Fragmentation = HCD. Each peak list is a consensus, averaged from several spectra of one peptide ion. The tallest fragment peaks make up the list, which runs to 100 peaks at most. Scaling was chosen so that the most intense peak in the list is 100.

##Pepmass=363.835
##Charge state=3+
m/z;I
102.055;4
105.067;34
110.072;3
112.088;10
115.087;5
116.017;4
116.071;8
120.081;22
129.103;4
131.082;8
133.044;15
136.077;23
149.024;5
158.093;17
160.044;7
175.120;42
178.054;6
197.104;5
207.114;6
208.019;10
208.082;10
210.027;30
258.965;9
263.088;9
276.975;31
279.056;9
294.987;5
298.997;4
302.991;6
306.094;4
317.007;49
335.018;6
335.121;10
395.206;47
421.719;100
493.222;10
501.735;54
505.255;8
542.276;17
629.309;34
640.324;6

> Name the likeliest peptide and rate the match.
SC[+57.0215]GRSFGYR
Estimated confidence: 99%

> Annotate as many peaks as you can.
R-NH3 immonium: 112.088
F immonium: 120.081
C(cam) immonium: 133.044
Y immonium: 136.077
y1-NH3: 158.093
y1: 175.120
y3: 395.206
y7 2+: 421.719
y8-NH3 2+: 493.222
y8 2+: 501.735
y4: 542.276
y5: 629.309

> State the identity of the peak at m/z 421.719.
That's y7 2+ at m/z 421.719, in other words the last 7 residues (GRSFGYR), charge 2+.

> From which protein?
Keratin, type II cuticular Hb3 (KRT83, P78385), residues 63 to 71; number of other genes with the same peptide: 3.

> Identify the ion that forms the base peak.
The annotation at m/z 421.719 is y7 2+, which stands for the last 7 residues (GRSFGYR), charge 2+.

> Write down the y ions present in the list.
y1, y3, y4, y5, y7 and y8.